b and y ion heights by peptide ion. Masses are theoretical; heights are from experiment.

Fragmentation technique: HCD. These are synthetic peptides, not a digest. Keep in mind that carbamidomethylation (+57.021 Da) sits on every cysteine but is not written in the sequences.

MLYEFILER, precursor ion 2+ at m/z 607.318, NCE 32
175.119   10.5 = y(1) | 245.132   36.4 = b(2) | 304.162   5.9 = y(2) | 339.203   0.4 = y(5)++ | 408.195   7.0 = b(3) |
417.246   13.5 = y(3) | 485.256   1.6 = y(7)++ | 530.330   16.9 = y(4) | 537.238   2.1 = b(4) | 677.398   49.9 = y(5) |
684.306   0.8 = b(5) | 797.390   0.4 = b(6) | 806.441   43.6 = y(6) | 969.504   100.0 = y(7) | 1082.588   16.0 = y(8)

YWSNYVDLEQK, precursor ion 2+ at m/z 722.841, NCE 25
147.113   2.9 = y(1) | 275.171   5.4 = y(2) | 350.150   44.5 = b(2) | 404.214   5.2 = y(3) | 437.182   5.4 = b(3) |
447.732   0.2 = y(7)++ | 517.298   8.1 = y(4) | 548.269   0.5 = y(9)++ | 551.225   2.4 = b(4) | 632.325   17.7 = y(5) |
641.309   7.1 = y(10)++ | 731.393   21.9 = y(6) | 813.357   1.5 = b(6) | 894.457   12.6 = y(7) | 928.384   1.2 = b(7) |
1008.500   15.7 = y(8) | 1041.468   0.8 = b(8) | 1095.532   100.0 = y(9) | 1170.510   0.8 = b(9) | 1281.611   5.4 = y(10) |
1298.569   1.0 = b(10)

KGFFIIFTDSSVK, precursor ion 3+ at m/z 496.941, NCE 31
147.113   26.1 = y(1) | 246.181   5.0 = y(2) | 333.192   3.9 = b(3) | 420.245   26.7 = y(4) | 480.261   38.3 = b(4) |
535.272   26.9 = y(5) | 593.345   100.0 = b(5) | 636.320   49.6 = y(6) | 706.429   44.7 = b(6) | 783.388   63.1 = y(7) |
853.497   6.4 = b(7) | 896.472   8.9 = y(8)

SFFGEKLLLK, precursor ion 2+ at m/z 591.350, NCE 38
147.113   84.7 = y(1) | 235.108   76.4 = b(2) | 260.197   34.1 = y(2) | 373.281   24.2 = y(3) | 382.176   8.9 = b(3) |
400.766   4.7 = y(7)++ | 439.198   5.4 = b(4) | 474.300   38.8 = y(8)++ | 486.365   30.6 = y(4) | 547.834   10.1 = y(9)++ |
568.240   7.0 = b(5) | 614.460   25.9 = y(5) | 696.335   5.4 = b(6) | 743.503   14.1 = y(6) | 800.524   100.0 = y(7) |
809.419   41.2 = b(7) | 922.503   19.3 = b(8) | 947.592   80.1 = y(8)

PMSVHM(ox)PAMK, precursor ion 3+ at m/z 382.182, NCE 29
147.113   76.3 = y(1) | 223.625   5.2 = y(4)++ | 229.101   16.8 = b(2) | 276.634   100.0 = b(5)++ | 278.153   44.9 = y(2) |
316.133   36.1 = b(3) | 349.190   20.0 = y(3) | 350.151   71.2 = b(6)++ | 365.672   38.3 = y(6)++ | 398.678   12.3 = b(7)++ |
415.201   30.0 = b(4) | 415.207   30.0 = y(7)++ | 434.196   16.0 = b(8)++ | 446.243   90.7 = y(4) | 458.723   21.4 = y(8)++ |
552.260   30.6 = b(5) | 593.279   20.3 = y(5) | 699.295   5.2 = b(6) | 730.337   20.5 = y(6)

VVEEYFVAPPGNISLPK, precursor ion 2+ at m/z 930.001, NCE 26
147.113   0.6 = y(1) | 199.144   4.7 = b(2) | 244.166   11.0 = y(2) | 328.187   4.1 = b(3) | 357.250   0.7 = y(3) |
444.282   2.7 = y(4) | 457.229   8.2 = b(4) | 461.771   1.1 = y(9)++ | 557.366   1.1 = y(5) | 620.293   8.3 = b(5) |
671.409   0.4 = y(6) | 728.430   1.2 = y(7) | 767.361   15.0 = b(6) | 825.483   3.5 = y(8) | 866.429   6.3 = b(7) |
922.536   100.0 = y(9) | 937.467   6.3 = b(8) | 993.573   37.8 = y(10) | 1034.519   0.2 = b(9) | 1092.641   14.8 = y(11) |
1239.710   10.4 = y(12) | 1402.773   3.1 = y(13) | 1531.816   0.8 = y(14) | 1615.837   0.8 = b(15)

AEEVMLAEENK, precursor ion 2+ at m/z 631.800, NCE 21
147.113   16.6 = y(1) | 201.087   80.0 = b(2) | 261.156   12.7 = y(2) | 330.130   67.9 = b(3) | 429.198   48.8 = b(4) |
519.241   33.5 = y(4) | 560.238   37.4 = b(5) | 590.278   64.2 = y(5) | 596.282   21.4 = y(10)++ | 673.323   22.1 = b(6) |
703.362   58.3 = y(6) | 744.360   28.2 = b(7) | 834.403   100.0 = y(7) | 873.402   11.8 = b(8) | 933.471   40.2 = y(8) |
1062.514   49.0 = y(9)

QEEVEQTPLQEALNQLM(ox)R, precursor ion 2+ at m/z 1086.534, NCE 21
175.119   12.2 = y(1) | 258.108   5.9 = b(2) | 322.154   11.6 = y(2) | 387.151   9.7 = b(3) | 435.238   11.9 = y(3) |
486.219   15.8 = b(4) | 563.297   14.6 = y(4) | 615.262   15.5 = b(5) | 664.853   2.8 = y(11)++ | 677.340   30.6 = y(5) |
715.377   2.8 = y(12)++ | 743.321   17.7 = b(6) | 779.406   5.6 = y(13)++ | 790.424   15.5 = y(6) | 843.928   7.9 = y(14)++ |
844.368   45.7 = b(7) | 861.461   19.4 = y(7) | 893.462   4.3 = y(15)++ | 941.421   1.8 = b(8) | 957.983   8.7 = y(16)++ |
990.504   21.1 = y(8) | 1022.504   2.0 = y(17)++ | 1118.562   12.7 = y(9) | 1182.564   6.2 = b(10) | 1231.646   2.2 = y(10) |
1328.699   100.0 = y(11) | 1382.643   4.4 = b(12) | 1429.747   26.4 = y(12) | 1495.728   8.1 = b(13) | 1557.805   10.4 = y(13) |
1609.770   2.8 = b(14) | 1686.848   13.4 = y(14) | 1785.916   2.2 = y(15) | 1850.913   2.2 = b(16) | 1914.959   1.6 = y(16) |
1997.948   2.1 = b(17)